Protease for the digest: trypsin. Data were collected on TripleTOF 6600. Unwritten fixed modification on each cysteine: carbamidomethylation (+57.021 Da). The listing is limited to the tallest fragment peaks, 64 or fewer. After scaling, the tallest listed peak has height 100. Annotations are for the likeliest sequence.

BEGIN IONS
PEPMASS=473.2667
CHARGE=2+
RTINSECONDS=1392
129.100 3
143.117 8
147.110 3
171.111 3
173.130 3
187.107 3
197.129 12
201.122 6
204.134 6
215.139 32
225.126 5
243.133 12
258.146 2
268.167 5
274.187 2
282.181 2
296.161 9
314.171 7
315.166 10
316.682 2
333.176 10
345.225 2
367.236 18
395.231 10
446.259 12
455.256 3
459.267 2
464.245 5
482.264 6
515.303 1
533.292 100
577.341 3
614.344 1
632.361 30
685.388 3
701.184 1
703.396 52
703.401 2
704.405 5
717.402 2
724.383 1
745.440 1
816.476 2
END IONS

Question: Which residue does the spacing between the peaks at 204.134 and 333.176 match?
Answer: The two peaks differ by 129.042; this matches glutamate (E), residue mass 129.043.

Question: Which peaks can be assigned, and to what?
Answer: 143.117 [internal AV-28]; 147.110 [y1]; 171.111 [internal AV]; 187.107 [y2-17]; 201.122 [internal SI]; 204.134 [y2]; 215.139 [a2]; 225.126 [b2-18]; 243.133 [b2]; 258.146 [y5-18^2]; 296.161 [b3-18]; 314.171 [b3]; 315.166 [y3-18]; 316.682 [y6^2]; 333.176 [y3]; 395.231 [b4-18]; 446.259 [y4]; 482.264 [b5-18]; 533.292 [y5]; 614.344 [y6-18]; 632.361 [y6]; 685.388 [y7-18]; 703.396 [y7]; 704.405 [y7 M+1]; 724.383 [b7-18]; 816.476 [y8]

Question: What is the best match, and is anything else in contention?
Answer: ELAVSIEGK, 99%

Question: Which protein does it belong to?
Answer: T-complex protein 1 subunit eta (LOC101507778, A0A1S2XLJ2), residues 141 to 149.

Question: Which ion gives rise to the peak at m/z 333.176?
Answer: The ion observed at m/z 333.176 is y3. It represents the last 3 residues (EGK), charge 1+.

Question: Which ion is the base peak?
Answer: m/z 533.292 is labelled y5, which refers to the last 5 residues (SIEGK), charge 1+.